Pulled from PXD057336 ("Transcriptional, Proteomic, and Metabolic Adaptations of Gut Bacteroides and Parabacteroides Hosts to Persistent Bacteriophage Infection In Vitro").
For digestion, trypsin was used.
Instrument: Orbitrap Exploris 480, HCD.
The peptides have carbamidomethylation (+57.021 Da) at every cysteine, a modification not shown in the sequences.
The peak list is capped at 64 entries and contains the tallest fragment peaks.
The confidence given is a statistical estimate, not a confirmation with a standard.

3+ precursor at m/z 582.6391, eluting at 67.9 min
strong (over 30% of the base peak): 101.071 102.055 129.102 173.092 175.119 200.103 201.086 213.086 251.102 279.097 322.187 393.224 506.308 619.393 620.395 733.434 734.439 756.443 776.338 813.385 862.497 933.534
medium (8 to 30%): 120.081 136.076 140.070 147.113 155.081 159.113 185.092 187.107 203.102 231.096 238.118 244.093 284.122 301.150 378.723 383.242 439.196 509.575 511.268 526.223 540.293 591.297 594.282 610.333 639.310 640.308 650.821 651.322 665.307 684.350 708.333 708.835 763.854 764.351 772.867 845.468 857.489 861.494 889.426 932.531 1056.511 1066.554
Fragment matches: 101.071 is immonium Q; 129.102 is y1-H2O; 136.076 is immonium Y; 147.113 is y1; 378.723 is y6++; 383.242 is y3; 756.443 is y6; 776.338 is b6; 857.489 is y7; 889.426 is b7
Call: LPYNCQITPYLHVK
Est. probability: 90%
Close rivals: n/a
Molecular formula: C81H124N20O21S
Monoisotopic mass: 1744.8971 Da
Precursor mass error: -0.9 ppm
Matched intensity: 18%
Bonds covered: 5 of 13
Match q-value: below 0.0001
Observed mass: 1744.895 Da
Probably mixed in: ETAQNILAFR/2 at m/z 581.81, with 175.119 is y1; 231.096 is b2; 322.187 is y2; 393.224 is y3; 506.308 is y4; 619.393 is y5; 733.434 is y6; 861.494 is y7; 932.531 is y8